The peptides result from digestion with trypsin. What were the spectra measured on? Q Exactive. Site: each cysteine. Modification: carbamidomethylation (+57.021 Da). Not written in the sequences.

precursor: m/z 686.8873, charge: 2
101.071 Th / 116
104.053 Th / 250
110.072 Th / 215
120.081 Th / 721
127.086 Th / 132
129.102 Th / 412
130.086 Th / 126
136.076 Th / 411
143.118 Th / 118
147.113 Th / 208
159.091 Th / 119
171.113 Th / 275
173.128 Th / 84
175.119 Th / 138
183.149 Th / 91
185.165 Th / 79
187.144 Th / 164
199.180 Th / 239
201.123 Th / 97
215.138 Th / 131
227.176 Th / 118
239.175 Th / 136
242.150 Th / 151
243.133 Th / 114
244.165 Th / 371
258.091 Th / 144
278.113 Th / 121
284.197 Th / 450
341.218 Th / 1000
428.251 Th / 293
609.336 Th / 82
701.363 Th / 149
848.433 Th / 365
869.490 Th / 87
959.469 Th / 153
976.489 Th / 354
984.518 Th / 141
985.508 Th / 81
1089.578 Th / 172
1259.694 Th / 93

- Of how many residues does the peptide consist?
  12 residues in total.

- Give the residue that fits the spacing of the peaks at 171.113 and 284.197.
  The residue matching the gap of 113.084 is leucine or isoleucine (L/I), residue mass 113.084.

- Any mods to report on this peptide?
  The answer is no.

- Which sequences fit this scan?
  IGLIQFCISPPK - very high, 99%

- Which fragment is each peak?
  y3 341.218, immonium F 120.081, b3 284.197, y1-H2O 129.102, y2 244.165, y7 848.433, y8 976.489, y4 428.251, b2 171.113, int. LI-CO 199.180, y1 147.113, y9 1089.578, y8-NH3 959.469, int. IQ 242.150, y6 701.363, y1-NH3 130.086, a2 143.118, int. LI 227.176, immonium Q 101.071, int. IS 201.123, int. IS-CO 173.128